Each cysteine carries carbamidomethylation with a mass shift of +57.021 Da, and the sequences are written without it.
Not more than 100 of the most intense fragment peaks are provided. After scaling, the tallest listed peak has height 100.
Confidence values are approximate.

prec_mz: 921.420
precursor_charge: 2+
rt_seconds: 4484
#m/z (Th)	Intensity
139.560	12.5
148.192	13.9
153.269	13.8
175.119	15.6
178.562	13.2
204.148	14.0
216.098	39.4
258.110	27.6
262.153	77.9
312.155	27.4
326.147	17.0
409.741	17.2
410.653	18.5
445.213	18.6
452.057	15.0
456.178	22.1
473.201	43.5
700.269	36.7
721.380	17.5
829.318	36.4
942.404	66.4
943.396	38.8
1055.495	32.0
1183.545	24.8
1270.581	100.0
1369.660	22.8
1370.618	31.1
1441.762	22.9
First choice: NTQEVSQILEYCDSR
Assignment confidence: 0.99
Monoisotopic mass: 1840.8261 Da; Share of listed intensity explained: 67%; Cleavages seen: 10 of 14; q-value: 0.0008; Observed mass: 1840.825 Da; Order taken from the database: N1-T2, Q3-E4, Y11-D13
Peaks accounted for: 1270.581 -> y10, 262.153 -> y2, 942.404 -> y7, 473.201 -> b4, 216.098 -> b2, 700.269 -> y5, 829.318 -> y6, 1055.495 -> y8, 258.110 -> QE internal, 1183.545 -> y9, 1369.660 -> y11, 456.178 -> b4-NH3, 326.147 -> b3-H2O, 175.119 -> y1

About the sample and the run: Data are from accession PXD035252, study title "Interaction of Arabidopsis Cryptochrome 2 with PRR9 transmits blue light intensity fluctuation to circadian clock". Origin (species): Arabidopsis thaliana. Experimental condition: genotype: PRR9:PRR9-GFP transgenic; material: seedlings; treatment: blue light 40 µmol m-2 s-1; time: 5 h blue light from ZT0 (ZT5); medium: MS medium with 3% sucrose; extract: GFP-Trap immunoprecipitation of PRR9-GFP, on-bead trypsin digest. The sample was digested using trypsin. MS instrument: Orbitrap Fusion Lumos | fragmentation: HCD.